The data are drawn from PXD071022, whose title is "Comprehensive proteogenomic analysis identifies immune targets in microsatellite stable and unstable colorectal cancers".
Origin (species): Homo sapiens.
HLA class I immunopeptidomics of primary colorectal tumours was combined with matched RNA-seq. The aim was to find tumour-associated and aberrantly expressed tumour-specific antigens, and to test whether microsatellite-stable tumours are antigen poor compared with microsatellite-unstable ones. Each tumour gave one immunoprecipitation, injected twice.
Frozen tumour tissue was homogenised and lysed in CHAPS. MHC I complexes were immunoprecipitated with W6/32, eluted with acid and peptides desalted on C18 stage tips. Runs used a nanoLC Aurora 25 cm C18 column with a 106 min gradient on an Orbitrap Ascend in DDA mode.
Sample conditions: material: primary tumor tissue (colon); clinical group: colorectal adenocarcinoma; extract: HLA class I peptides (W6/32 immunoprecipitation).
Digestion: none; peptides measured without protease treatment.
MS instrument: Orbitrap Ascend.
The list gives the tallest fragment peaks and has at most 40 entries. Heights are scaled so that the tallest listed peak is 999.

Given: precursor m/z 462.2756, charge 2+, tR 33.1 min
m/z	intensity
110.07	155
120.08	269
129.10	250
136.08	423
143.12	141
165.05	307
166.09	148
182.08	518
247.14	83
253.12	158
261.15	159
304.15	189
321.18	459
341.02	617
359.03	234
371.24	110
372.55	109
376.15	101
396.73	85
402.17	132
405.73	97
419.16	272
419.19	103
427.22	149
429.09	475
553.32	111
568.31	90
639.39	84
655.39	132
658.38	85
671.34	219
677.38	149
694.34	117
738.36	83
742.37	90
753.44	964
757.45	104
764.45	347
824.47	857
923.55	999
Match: VASIRQHL
Chance of being right: 98%
Modifications: none
Chemical formula: C40H70N14O11
Mass error: +1.9 ppm
Matched intensity: 34%
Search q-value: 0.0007
Protein match: COP9 signalosome complex subunit 4 (COPS4, Q9BT78)
Organism: Homo sapiens
Order not fixed by the main ion series: S3-I4, R5-Q6
Marked peaks: 110.07 H immonium, 143.12 a2, 396.73 b7²⁺, 553.32 y4, 655.39 b6, 753.44 y6, 824.47 y7, 923.55 precursor